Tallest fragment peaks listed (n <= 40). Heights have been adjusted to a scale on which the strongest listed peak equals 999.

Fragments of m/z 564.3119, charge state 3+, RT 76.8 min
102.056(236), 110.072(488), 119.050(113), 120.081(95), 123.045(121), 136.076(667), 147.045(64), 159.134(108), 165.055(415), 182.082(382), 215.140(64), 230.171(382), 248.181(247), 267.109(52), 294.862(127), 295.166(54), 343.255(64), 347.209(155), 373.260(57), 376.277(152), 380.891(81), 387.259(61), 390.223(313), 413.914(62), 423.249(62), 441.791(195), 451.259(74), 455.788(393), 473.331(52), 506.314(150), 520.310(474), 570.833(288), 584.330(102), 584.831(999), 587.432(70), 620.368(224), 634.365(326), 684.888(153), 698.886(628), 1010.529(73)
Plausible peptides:
1. [+229.1629]-K[+229.1629]WHEEVEIY	99%
PTMs: a TMT 6/10/11-plex tag on the N-terminus and a TMT 6/10/11-plex tag on K1
Formula: C74[13C]8H121N15[15N]2O21
Theoretical neutral mass: 1689.9132 Da
Error: +0.4 ppm
Bond coverage: 8 of 8
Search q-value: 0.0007
Organism: Bos taurus
Measured neutral mass: 1689.914 Da
Termini: one end was not made by the enzyme
Order taken from the database: none
Ion assignments:
ion	m/z
immonium E	102.056
immonium H	110.072
immonium Y	136.076
y(1)	182.082
intact tag	230.171
int(HE)	267.109
y(2)	295.166
b(2)++	387.259
b(3)++	455.788
b(4)++	520.310
b(5)++	584.831
b(1)	587.432
b(6)++	634.365
b(7)++	698.886

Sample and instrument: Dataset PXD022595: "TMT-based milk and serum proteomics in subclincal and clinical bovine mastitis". The sample was obtained from Bos taurus. Naturally occurring bovine mastitis was studied by quantifying milk and serum proteome changes in healthy cows, cows with subclinical mastitis and cows with clinical mastitis. Samples from individual cows were TMT sixplex labelled together with a pooled internal standard and analysed by shotgun LC-MS/MS; these runs are the serum sets. Sample conditions: material: serum. The digestion used trypsin. Source instrument: Q Exactive.